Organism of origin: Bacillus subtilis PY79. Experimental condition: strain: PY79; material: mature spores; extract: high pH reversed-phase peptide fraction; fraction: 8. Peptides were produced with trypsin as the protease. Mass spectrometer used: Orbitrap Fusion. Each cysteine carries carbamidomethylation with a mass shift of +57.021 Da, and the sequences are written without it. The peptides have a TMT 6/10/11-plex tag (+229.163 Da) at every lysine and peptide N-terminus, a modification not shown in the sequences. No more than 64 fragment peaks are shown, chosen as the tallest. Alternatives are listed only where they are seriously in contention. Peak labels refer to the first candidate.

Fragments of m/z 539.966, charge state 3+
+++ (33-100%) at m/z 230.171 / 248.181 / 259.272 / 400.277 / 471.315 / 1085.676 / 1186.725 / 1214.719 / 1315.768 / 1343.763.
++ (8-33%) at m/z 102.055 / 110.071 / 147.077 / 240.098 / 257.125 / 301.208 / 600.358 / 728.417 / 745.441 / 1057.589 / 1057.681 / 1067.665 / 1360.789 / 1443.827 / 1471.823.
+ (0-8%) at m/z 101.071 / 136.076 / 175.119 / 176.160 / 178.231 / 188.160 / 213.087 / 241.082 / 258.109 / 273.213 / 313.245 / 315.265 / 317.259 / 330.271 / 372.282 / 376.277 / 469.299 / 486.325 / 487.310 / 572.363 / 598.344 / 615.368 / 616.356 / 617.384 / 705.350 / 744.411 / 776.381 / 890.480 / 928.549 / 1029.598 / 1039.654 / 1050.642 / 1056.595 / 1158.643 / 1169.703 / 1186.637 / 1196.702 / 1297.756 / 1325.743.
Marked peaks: y2 at 147.077; y6 at 890.480; b1 at 301.208; b2 at 400.277; b3 at 471.315; b4 at 600.358; b5 at 728.417; b6 at 1085.676; b7 at 1214.719; b8 at 1343.763; b9 at 1471.823; y3-H2O at 257.125; y3-NH3 at 258.109; b6-H2O at 1067.665; b7-H2O at 1196.702; b8-H2O at 1325.743; a1 at 273.213; a2 at 372.282; a4 at 572.363; a6 at 1057.681; a7 at 1186.725; a8 at 1315.768; a9 at 1443.827; int. KEE-H2O at 598.344; int. EQK at 615.368; int. KEE at 616.356; int. EQKE at 744.411; Imm-Q at 101.071; Imm-E at 102.055; tag ion at 230.171
Candidates:
  AVAEQKEEQGA, firm, 99%
PTMs: only the fixed ones; Matched intensity: 63%; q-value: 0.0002; From protein: Large ribosomal subunit protein uL10 (rplJ, P42923); Residues: 156-166; Measured neutral mass: 1616.876 Da; Residues whose order the peaks leave open: G10-A11